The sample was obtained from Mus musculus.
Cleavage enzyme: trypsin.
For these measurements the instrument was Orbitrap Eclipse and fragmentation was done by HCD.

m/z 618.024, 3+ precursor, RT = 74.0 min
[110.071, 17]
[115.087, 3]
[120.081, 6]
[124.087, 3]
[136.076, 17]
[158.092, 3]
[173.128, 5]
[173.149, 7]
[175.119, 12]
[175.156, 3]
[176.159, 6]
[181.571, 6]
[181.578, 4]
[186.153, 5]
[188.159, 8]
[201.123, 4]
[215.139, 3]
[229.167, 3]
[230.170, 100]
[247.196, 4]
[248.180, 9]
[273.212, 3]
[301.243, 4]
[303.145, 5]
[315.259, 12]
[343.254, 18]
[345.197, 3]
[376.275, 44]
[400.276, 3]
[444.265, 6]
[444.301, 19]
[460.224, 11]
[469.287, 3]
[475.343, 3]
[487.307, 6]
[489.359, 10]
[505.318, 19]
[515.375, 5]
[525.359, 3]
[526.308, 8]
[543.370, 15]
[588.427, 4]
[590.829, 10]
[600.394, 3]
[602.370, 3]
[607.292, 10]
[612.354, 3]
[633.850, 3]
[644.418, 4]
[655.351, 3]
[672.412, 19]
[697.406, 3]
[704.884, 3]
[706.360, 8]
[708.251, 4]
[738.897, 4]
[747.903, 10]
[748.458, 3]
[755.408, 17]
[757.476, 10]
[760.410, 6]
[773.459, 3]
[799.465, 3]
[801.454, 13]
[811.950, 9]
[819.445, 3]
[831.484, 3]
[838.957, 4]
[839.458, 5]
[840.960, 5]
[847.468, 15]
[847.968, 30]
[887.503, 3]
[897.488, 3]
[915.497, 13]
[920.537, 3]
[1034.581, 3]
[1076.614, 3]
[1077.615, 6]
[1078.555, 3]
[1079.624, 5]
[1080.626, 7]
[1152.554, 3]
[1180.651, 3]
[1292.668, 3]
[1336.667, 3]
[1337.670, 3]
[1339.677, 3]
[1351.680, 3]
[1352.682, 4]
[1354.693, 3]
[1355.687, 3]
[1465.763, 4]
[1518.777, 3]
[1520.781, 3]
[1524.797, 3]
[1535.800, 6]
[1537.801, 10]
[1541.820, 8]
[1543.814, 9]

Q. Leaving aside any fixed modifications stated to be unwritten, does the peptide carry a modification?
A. Yes (a TMT 6/10/11-plex tag on the N-terminus and a TMT 6/10/11-plex tag on K11).

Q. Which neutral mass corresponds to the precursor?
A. 1851.050 Da, found by subtracting 1.00728 from the m/z and multiplying the difference by 3.

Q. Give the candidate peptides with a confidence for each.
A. (+229.16)-LTVEENYRLEK(+229.16), probability 99%

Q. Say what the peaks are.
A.
- 136.076: Y immonium
- 230.170: intact tag
- 315.259: a1
- 343.254: b1
- 376.275: y1
- 444.301: b2
- 469.287: y5++
- 487.307: y2-H2O
- 505.318: y2
- 515.375: a3
- 525.359: b3-H2O
- 526.308: y6++
- 543.370: b3
- 590.829: y7++
- 600.394: y3-H2O
- 644.418: a4
- 655.351: y8++
- 672.412: b4
- 704.884: y9++
- 738.897: b10++
- 755.408: y10++
- 757.476: y4-NH3
- 773.459: a5
- 801.454: b5
- 887.503: a6
- 897.488: b6-H2O
- 915.497: b6
- 920.537: y5-NH3
- 1034.581: y6-NH3
- 1078.555: b7
- 1180.651: y7
- 1292.668: y8-NH3

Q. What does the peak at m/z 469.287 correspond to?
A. At m/z 469.287 the ion is y5++, which denotes the last 5 residues (YRLEK), charge 2+.

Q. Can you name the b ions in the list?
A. b1, b2, b3, b4, b5, b6, b7 and b10.

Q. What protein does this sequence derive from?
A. Melanoma inhibitory activity protein 2 (Mia2, Q91ZV0), residues 995 to 1005.